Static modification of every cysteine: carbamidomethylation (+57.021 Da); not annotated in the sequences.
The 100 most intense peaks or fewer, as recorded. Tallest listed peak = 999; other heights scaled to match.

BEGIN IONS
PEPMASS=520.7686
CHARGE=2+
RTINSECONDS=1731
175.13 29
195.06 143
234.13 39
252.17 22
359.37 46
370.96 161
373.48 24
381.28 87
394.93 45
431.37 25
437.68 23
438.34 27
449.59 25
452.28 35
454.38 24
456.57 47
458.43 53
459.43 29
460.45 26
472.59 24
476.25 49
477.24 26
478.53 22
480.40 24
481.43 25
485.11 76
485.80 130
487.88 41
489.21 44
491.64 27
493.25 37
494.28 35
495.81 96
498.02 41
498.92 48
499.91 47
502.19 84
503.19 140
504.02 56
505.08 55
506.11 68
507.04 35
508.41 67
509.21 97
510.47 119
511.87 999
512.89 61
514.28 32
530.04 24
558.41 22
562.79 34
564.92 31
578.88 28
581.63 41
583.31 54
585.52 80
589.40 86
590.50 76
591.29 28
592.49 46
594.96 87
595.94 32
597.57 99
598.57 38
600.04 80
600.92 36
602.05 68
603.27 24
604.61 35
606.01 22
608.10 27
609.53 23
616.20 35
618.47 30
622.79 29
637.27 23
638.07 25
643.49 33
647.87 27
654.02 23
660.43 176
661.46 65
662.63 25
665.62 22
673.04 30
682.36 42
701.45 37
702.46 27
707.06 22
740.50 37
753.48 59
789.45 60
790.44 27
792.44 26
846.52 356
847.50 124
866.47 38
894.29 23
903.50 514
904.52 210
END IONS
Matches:
1. HGGEAMVAIR - secure
Chemical formula: C43H73N15O13S; Calculated monoisotopic mass: 1039.5233 Da; Error: -0.6 ppm; Matched intensity: 48%; Cleavages seen: 9 of 9; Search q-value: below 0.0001; Source protein: Aldehyde dehydrogenase family 3 member B1 (CGI_10018576, K1QKJ0); Taxon: Magallana gigas; Stretches of unproven order: none
Explained peaks: 175.13 (y1) | 359.37 (y3) | 458.43 (y4) | 589.40 (y5) | 660.43 (y6) | 789.45 (y7) | 846.52 (y8) | 903.50 (y9) | 195.06 (b2) | 252.17 (b3) | 381.28 (b4) | 583.31 (b6) | 682.36 (b7) | 753.48 (b8) | 866.47 (b9) | 234.13 (b3-H2O) | 511.87 (precursor-H2O++) | 661.46 (y6 M+1) | 790.44 (y7 M+1) | 847.50 (y8 M+1) | 904.52 (y9 M+1)

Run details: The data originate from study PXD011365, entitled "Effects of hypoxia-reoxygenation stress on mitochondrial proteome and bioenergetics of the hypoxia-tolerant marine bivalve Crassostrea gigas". Source organism: Magallana gigas. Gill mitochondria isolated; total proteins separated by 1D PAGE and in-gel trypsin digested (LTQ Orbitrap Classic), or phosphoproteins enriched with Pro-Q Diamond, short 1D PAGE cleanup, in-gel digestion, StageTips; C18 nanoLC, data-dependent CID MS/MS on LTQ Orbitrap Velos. Recorded for this sample: material: gill mitochondria; extract: phosphoprotein-enriched mitochondrial proteins. Proteins were digested with trypsin. Fragment ions were generated by CID. Fragment m/z values are accurate only to about 0.5.